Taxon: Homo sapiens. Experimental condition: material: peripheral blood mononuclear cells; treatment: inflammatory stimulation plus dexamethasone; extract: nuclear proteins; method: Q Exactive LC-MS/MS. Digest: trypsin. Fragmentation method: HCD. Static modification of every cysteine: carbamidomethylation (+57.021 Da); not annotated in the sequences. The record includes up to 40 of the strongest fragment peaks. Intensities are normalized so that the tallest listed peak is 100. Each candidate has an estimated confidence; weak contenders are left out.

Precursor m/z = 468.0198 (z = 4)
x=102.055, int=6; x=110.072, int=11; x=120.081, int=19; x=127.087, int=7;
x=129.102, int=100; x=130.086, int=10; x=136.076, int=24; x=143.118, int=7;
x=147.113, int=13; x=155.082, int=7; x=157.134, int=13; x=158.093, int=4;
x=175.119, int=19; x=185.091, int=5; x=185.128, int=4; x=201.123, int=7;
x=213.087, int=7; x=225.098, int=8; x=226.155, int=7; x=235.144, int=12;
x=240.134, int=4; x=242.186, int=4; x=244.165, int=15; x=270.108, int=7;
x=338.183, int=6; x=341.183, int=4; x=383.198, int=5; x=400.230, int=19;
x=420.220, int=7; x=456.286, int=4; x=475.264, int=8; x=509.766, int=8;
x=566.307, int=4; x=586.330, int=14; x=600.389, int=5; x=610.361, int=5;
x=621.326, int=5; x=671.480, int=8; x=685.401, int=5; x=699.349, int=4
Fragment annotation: [(129.102, "y1-H2O+"), (130.086, "y1-NH3+"), (147.113, "y1+"), (226.155, "y2-H2O+"), (242.186, "b2+"), (244.165, "y2+"), (456.286, "y4-NH3+"), (509.766, "y9++"), (566.307, "y10++"), (610.361, "b6+")]
Best match: LKGPDVKLPDM[Oxidation]SVKTPK, 0.90
PTMs: oxidation on M11
Elemental formula: C83H145N21O25S
Calculated mass: 1868.0441 Da
Error: +3.2 ppm